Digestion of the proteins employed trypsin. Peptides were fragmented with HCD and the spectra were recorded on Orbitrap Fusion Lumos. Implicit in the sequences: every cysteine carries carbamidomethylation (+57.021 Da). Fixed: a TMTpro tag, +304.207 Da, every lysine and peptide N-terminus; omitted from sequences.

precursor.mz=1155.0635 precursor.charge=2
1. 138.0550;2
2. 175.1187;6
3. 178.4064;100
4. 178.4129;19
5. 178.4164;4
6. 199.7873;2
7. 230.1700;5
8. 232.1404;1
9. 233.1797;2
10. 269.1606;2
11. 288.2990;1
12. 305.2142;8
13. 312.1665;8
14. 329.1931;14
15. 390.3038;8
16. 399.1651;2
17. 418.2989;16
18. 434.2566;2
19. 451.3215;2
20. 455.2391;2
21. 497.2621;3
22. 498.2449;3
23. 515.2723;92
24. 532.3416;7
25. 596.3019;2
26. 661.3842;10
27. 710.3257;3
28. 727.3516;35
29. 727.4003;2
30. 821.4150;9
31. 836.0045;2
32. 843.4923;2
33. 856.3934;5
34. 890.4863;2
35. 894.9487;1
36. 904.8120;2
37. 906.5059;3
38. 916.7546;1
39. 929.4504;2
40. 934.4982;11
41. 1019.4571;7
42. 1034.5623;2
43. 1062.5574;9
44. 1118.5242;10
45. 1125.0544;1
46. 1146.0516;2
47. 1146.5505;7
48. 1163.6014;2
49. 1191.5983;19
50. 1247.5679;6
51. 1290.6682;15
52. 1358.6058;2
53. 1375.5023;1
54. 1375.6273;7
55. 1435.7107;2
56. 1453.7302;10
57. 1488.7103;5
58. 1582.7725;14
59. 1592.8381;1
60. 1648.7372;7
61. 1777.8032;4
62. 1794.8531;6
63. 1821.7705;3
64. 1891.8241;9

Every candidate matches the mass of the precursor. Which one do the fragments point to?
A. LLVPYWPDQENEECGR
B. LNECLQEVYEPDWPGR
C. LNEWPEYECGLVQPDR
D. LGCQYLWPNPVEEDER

LNECLQEVYEPDWPGR, listed as B. Matched b and y ions: 4 for A, 24 for B, 9 for C and 3 for D.

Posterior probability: 99%
Peaks accounted for:
m/z 175.1187: y1
m/z 232.1404: y2
m/z 305.2142: intact tag
m/z 312.1665: y3-NH3
m/z 329.1931: y3
m/z 390.3038: a1
m/z 399.1651: int. PDW
m/z 418.2989: b1
m/z 497.2621: y4-H2O
m/z 498.2449: y4-NH3
m/z 515.2723: y4
m/z 532.3416: b2
m/z 661.3842: b3
m/z 710.3257: y6-NH3
m/z 727.3516: y6
m/z 821.4150: b4
m/z 856.3934: y7
m/z 906.5059: a5
m/z 934.4982: b5
m/z 1019.4571: y8
m/z 1034.5623: a6
m/z 1062.5574: b6
m/z 1118.5242: y9
m/z 1146.0516: precursor-H2O++
m/z 1146.5505: precursor-NH3++
m/z 1163.6014: a7
m/z 1191.5983: b7
m/z 1247.5679: y10
m/z 1290.6682: b8
m/z 1358.6058: y11-NH3
m/z 1375.6273: y11
m/z 1435.7107: b9-H2O
m/z 1453.7302: b9
m/z 1488.7103: y12
m/z 1582.7725: b10
m/z 1648.7372: y13
m/z 1794.8531: b12
m/z 1891.8241: y15